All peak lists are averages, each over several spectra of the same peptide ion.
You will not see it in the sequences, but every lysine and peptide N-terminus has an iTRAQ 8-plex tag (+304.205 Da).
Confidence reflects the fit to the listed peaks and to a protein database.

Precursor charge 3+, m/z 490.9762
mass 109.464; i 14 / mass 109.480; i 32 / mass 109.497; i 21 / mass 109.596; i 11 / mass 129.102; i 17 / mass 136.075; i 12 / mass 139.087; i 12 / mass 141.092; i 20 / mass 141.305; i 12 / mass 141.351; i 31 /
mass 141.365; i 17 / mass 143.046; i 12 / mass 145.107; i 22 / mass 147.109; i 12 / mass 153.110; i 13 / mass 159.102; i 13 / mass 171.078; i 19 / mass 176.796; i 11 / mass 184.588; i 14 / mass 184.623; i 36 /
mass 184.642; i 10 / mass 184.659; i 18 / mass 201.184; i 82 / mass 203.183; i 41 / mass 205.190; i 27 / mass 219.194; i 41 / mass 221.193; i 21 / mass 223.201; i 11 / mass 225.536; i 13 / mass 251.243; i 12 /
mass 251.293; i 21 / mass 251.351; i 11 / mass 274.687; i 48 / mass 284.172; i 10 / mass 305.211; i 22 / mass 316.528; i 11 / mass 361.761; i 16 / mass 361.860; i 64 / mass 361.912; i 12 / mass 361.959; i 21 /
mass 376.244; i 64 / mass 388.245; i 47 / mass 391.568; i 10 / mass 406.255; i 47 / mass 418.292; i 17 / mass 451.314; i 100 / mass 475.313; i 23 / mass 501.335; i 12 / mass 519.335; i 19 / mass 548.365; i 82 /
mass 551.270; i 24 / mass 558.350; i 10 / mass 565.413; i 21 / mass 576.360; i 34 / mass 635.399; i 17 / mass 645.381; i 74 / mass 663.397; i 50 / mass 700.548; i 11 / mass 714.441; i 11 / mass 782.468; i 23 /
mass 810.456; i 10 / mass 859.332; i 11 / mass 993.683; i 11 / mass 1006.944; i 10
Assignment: TIGSFLPK, probability 99%
Modified residues: only the fixed ones; Chemical formula: C55[13C]14H115N15[15N]2O17; Matched intensity: 34%; Cleavages seen: 7 of 7; Order taken from the database: none
Marked peaks: 451.314 (y1), 548.365 (y2), 645.381 (b4-18), 663.397 (b4), 274.687 (y2^2), 406.255 (b1), 576.360 (b3), 782.468 (a5), 305.211 (tag ion), 519.335 (b2), 635.399 (a4), 558.350 (b3-18), 810.456 (b5)

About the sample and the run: Biological source: Arabidopsis thaliana. Fragmentation mode: HCD.